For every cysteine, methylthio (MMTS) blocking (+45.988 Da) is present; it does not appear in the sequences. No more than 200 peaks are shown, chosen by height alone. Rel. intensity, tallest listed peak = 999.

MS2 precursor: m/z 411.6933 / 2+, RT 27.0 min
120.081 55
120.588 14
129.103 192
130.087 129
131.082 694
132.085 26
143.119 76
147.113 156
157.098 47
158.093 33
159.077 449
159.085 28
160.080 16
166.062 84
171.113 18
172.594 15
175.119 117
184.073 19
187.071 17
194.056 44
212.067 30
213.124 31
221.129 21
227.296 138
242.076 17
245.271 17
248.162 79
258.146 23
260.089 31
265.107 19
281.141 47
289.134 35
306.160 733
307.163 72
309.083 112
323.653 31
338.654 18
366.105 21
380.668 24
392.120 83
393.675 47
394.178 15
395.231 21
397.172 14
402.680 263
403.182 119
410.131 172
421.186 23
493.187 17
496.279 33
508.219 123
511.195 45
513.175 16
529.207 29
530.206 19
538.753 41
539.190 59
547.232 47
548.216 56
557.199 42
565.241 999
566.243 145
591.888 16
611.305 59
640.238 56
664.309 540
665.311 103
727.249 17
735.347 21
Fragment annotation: 175.119 [y1] | 306.160 [y2] | 421.186 [y3] | 508.219 [y4] | 565.241 [y5] | 664.309 [y6] | 735.347 [y7] | 159.077 [b2] | 258.146 [b3] | 158.093 [y1-NH3] | 289.134 [y2-NH3] | 547.232 [y5-H2O] | 548.216 [y5-NH3] | 323.653 [y6-H2O++] | 131.082 [a2] | 129.103 [int(VG-CO)] | 143.119 [int(AV-CO)] | 157.098 [int(VG)] | 171.113 [int(AV)] | 242.076 [int(GSD-H2O)] | 260.089 [int(GSD)] | 132.085 [a2 isotope] | 160.080 [b2 isotope] | 307.163 [y2 isotope] | 566.243 [y5 isotope] | 665.311 [y6 isotope]
Best hit: SAVGSDMR
Probability: 99%
Mods: none
Formula: C31H55N11O13S
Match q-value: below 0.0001
Order taken from the database: none

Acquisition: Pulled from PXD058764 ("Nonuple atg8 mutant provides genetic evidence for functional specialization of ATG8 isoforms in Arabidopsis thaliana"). Species sampled: Arabidopsis thaliana. The study tests whether the nine ATG8 isoforms of Arabidopsis thaliana have specialised functions, using a nonuple atg8 mutant complemented with single isoforms. Proximity labelling proteomics (TurboID fused to ATG8A or ATG8H, with TurboID alone as control) in seedlings under nitrogen starvation or control medium identifies isoform-specific interactors. The sample: strain: Col-0; material: seedlings, 7-day-old; extract: streptavidin pull-down of biotinylated proteins, on-bead trypsin digest. Protease: trypsin. For these measurements the instrument was Orbitrap Exploris 480 and fragmentation was done by HCD.